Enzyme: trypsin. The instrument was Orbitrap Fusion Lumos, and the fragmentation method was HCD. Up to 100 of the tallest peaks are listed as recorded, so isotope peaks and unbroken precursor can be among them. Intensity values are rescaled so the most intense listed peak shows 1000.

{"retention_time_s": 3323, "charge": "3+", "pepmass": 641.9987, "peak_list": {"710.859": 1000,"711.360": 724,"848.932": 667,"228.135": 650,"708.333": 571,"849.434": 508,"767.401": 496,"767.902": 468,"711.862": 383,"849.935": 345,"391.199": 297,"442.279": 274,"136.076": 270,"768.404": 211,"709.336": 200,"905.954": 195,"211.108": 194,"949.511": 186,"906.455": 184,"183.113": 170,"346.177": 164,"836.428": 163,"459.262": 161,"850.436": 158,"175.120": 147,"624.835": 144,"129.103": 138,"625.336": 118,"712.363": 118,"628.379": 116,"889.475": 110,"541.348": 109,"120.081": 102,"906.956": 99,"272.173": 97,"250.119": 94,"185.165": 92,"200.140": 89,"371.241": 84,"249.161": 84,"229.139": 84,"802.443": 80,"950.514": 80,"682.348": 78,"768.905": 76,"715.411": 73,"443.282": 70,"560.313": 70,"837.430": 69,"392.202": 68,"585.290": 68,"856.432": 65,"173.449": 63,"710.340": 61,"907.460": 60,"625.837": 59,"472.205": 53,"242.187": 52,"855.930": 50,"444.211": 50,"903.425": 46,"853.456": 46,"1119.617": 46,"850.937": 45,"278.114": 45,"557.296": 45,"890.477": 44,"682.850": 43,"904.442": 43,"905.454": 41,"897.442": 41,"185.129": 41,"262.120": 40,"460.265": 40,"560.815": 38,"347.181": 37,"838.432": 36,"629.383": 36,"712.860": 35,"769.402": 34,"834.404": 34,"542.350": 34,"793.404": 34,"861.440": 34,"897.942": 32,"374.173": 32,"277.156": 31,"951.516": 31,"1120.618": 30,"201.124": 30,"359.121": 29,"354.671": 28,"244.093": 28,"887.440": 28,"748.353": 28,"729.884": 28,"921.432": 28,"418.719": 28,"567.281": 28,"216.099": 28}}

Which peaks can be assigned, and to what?
175.120: y1; 708.333: y6; 354.671: y6^2+; 836.428: y7; 418.719: y7^2+; 949.511: y8; 1119.617: y10; 560.313: y10^2+; 624.835: y11^2+; 682.348: y12^2+; 710.859: y13^2+; 767.401: y14^2+; 848.932: y15^2+; 905.954: y16^2+; 228.135: b2; 391.199: b3; 897.442: y16-NH3^2+; 211.108: b2-NH3; 374.173: b3-NH3; 200.140: a2; 242.187: internal LK; 249.161: internal YL-CO; 250.119: internal NY-CO; 277.156: internal YL; 278.114: internal NY; 359.121: internal GDEG; 120.081: imm(F); 136.076: imm(Y); 229.139: b2 M+1; 392.202: b3 M+1; 560.815: y10^2+ M+1; 625.336: y11^2+ M+1; 625.837: y11^2+ M+2; 682.850: y12^2+ M+1; 709.336: y6 M+1; 710.340: y6 M+2; 711.360: y13^2+ M+1; 711.862: y13^2+ M+2; 712.363: y13^2+ M+3; 767.902: y14^2+ M+1; 768.404: y14^2+ M+2; 768.905: y14^2+ M+3; 837.430: y7 M+1; 838.432: y7 M+2; 849.434: y15^2+ M+1; 849.935: y15^2+ M+2; 850.436: y15^2+ M+3; 897.942: y16-NH3^2+ M+1; 906.455: y16^2+ M+1; 906.956: y16^2+ M+2; 907.460: y16^2+ M+3; 950.514: y8 M+1; 951.516: y8 M+2; 1120.618: y10 M+1

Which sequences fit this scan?
LNYLGDEGILKPSSFDR
Confidence: almost certain
Not ruled out: n/a